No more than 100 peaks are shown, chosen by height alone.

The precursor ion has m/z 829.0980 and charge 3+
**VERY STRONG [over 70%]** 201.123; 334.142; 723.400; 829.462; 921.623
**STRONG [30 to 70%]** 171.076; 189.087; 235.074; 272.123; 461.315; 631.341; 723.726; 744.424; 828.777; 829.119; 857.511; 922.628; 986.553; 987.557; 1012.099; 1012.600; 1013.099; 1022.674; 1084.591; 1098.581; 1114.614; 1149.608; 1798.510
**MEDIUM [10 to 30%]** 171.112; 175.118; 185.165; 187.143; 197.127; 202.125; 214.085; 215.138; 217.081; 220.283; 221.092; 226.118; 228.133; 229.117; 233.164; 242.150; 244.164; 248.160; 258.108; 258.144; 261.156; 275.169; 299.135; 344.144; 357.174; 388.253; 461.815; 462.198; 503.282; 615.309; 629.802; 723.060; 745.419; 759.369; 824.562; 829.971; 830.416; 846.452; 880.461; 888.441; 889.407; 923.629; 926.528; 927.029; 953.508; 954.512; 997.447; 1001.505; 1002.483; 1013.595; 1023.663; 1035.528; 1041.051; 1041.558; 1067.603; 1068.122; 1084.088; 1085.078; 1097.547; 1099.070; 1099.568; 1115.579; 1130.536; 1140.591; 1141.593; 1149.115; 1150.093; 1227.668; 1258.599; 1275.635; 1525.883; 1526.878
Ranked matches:
  STTDNDVRIQQLQEILQDLQK - near certain
Modified residues: none; Calculated mass: 2484.2820 Da; Precursor error: -3.9 ppm; Cleavages seen: 16 of 20; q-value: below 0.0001; From protein: Ankycorbin (RAI14, Q9P0K7); Protein positions: 423-443; Measured neutral mass: 2484.272 Da
Annotated peaks:
y6	744.424
y8	986.553
y18(2+)	1098.581
b2	189.087
b2-H2O	171.076
y8 iso1	987.557
y19(2+) iso1	1149.608
b3-H2O	272.123
y5	631.341
y9	1114.614
y7	857.511
y19(2+)	1149.115
y4	503.282
y17(2+) iso1	1041.558
b10	1130.536
b19-NH3(2+)	1097.547
b8	889.407
y17(2+)	1041.051
b9	1002.483
b11(2+)	629.802
y3	388.253
y10	1227.668
b11	1258.599
y15(2+)	926.528
y2-NH3	258.144
y15(2+) iso1	927.029
y19-NH3(2+)	1140.591
y2	275.169
internal LQD	357.174
Likely co-fragmented peptide: M[+15.9949]SVQPTVSLGGFEITPPVVLRLK, charge 3, m/z 828.80; its peaks: b2 235.074, b3 334.142, b4 462.198, b7 759.369, y8 921.623, y9 1022.674

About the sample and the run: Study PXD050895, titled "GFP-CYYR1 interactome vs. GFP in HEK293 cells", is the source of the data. Taxon: Homo sapiens. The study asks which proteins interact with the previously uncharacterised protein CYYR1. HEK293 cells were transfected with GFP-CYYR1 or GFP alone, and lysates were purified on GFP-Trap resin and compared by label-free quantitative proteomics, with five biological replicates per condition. Recorded for this sample: strain: HEK293; material: cell lysate; extract: GFP-Trap affinity pull-down. The proteins were cleaved with trypsin. Fragmentation was carried out by HCD, with Q Exactive HF-X as the instrument.